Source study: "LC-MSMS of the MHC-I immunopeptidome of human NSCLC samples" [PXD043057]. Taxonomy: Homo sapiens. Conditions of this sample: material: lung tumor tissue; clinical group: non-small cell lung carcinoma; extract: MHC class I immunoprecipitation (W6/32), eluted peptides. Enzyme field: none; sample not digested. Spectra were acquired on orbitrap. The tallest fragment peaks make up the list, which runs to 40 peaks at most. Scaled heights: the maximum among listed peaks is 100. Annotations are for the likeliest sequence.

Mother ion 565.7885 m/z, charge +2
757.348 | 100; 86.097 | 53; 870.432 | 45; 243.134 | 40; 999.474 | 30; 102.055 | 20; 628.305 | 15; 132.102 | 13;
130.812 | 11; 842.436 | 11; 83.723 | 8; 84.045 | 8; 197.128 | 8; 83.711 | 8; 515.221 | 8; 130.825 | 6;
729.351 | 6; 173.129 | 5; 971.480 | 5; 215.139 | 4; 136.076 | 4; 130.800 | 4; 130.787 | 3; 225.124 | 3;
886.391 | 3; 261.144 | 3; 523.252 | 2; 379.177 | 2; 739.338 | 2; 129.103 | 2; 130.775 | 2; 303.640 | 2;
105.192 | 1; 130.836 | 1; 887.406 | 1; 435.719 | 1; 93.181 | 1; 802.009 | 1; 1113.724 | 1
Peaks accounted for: {"132.102": "y1 +L", "261.144": "y2 +E", "515.221": "b4", "628.305": "b5 +L", "757.348": "b6 +E", "379.177": "b6^2", "870.432": "b7 +L", "435.719": "b7^2", "999.474": "b8 +E", "243.134": "y2-H2O", "739.338": "b6-H2O", "729.351": "a6", "842.436": "a7", "971.480": "a8", "84.045": "Imm-E-H2O", "86.097": "Imm-L/I", "102.055": "Imm-E"}
Rank 1: NRDELELEL (99%)
Formula: C47H79N13O19 | Error: +0.8 ppm | Matched intensity: 82% | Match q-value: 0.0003 | Protein's organism: Homo sapiens | Neutral mass: 1129.562 Da